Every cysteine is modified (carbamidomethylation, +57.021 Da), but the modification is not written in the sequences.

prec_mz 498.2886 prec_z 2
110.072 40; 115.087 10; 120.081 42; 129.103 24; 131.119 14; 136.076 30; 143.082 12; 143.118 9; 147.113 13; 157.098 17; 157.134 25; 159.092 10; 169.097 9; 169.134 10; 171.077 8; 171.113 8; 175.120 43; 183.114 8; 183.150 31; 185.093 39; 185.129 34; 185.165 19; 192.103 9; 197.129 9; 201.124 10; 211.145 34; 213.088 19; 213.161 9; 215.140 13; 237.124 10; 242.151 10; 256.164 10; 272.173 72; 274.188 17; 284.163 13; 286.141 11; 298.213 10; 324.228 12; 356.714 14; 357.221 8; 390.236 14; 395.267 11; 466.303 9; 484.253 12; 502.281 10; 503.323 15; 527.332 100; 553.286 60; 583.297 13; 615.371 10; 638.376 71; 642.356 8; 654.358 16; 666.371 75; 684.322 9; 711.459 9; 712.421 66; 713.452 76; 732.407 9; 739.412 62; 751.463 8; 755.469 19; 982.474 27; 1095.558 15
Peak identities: 175.12 [y1 +R] | 272.17 [y2 +P] | 502.28 [y4 +VM] | 615.37 [y5 +L] | 712.42 [y6 +P] | 356.71 [y6++] | 185.09 [b2 +SP] | 284.16 [b3 +V] | 157.10 [a2] | 256.16 [a3]
Top hit: SPVPLVMPR
Confidence in the match: very strong, 99%
Runners-up: nothing close
PTMs: none
Molecular formula: C45H78N12O11S
Calculated monoisotopic mass: 994.5634 Da
Backbone bonds with an ion: 6 of 8
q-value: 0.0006
From protein: ESX-1 secretion system protein eccB1 (eccB1, A0ABY3YZ22)
Location: 268-276
Observed mass: 994.563 Da

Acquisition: The sample was taken from Streptomyces rimosus subsp. rimosus. Digestion: trypsin. Spectra from Q Exactive HF. Where isotope peaks gave a fragment's charge, it was converted to its singly charged m/z.